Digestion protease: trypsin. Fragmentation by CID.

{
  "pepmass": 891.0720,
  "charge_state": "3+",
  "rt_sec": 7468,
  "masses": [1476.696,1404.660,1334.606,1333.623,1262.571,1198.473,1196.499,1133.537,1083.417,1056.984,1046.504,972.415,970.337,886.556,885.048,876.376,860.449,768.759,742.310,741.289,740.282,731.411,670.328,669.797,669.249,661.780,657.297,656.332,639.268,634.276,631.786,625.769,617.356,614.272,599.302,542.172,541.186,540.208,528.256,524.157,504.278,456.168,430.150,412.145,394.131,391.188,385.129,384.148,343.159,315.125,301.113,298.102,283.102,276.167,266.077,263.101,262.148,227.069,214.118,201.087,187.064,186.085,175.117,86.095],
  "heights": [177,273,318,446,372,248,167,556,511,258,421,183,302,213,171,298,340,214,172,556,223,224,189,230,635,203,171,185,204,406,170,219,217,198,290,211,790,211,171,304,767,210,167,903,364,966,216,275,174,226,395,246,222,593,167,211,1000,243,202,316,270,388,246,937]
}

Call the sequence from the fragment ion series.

Taking the precursor at m/z 891.0720 with its charge of 3+, we get a neutral mass of 2670.194 Da.

Reading from the C-terminal end, the y series starts at water plus a proton (19.018):
y1 175.117: +156.099 = R
y2 262.148: +87.031 = S
y3 391.188: +129.040 = E
y4 504.278: +113.090 = L/I
y5 617.356: +113.078 = L/I
y6 731.411: +114.055 = N
y7 860.449: +129.038 = E
y9 1046.504: +186.055 = a gap that fits A + D, or E + G (order open)
y10 1133.537: +87.033 = S
y11 1262.571: +129.034 = E
y12 1333.623: +71.052 = A
y13 1404.660: +71.037 = A
Taking the last y ion from MH+ leaves 1266.54 = a stretch of undetermined residues

b ions: N-terminus first, starting mass one proton (1.007):
b 227.069: +226.062 = a stretch of undetermined residues
b 412.145: +185.076 = a gap that fits A + N, or G + Q (order open)
b 541.186: +129.041 = E
b 669.249: +128.063 = Q
b 740.282: +71.033 = A
b 970.337: +230.055 = perhaps D + D
b 1083.417: +113.080 = L/I
b 1196.499: +113.082 = L/I

The complement of y 1404.660 lies 71.05 from b 1196.499: A

Reading, N- to C-terminus: (226.062 Da)(185.076 Da)EQA(230.055 Da)LLAAAES(186.055 Da)ENLLESR (unresolved stretches are given as masses). L = Leu or Ile.

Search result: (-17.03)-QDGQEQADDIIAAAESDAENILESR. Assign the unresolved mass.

(-17.03)-QD weighs 226.059, for the gap of 226.062.
GQ weighs 185.080, for the gap of 185.076.
DD weighs 230.054, for the gap of 230.055.
DA weighs 186.064, for the gap of 186.055.
The whole peptide comes to 2670.189 Da, against 2670.194 measured.

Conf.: confident
Fragment assignments: imm L/I = 86.095, y1 = 175.117, int. GQ = 186.085, int. AE = 201.087, int. AAA = 214.118, b2 = 227.069, y2 = 262.148, b3-H2O = 266.077, int. DGQ = 301.113, int. AAAE = 343.159, a4 = 384.148, y3 = 391.188, b4-H2O = 394.131, b4 = 412.145, y4 = 504.278, b5-NH3 = 524.157, b5 = 541.186, y5 = 617.356, y11²⁺ = 631.786, b6 = 669.249, y6 = 731.411, b7 = 740.282, y7 = 860.449, b9 = 970.337, y9 = 1046.504, b10 = 1083.417, y10 = 1133.537, b11 = 1196.499, y11 = 1262.571, y12 = 1333.623, y13 = 1404.660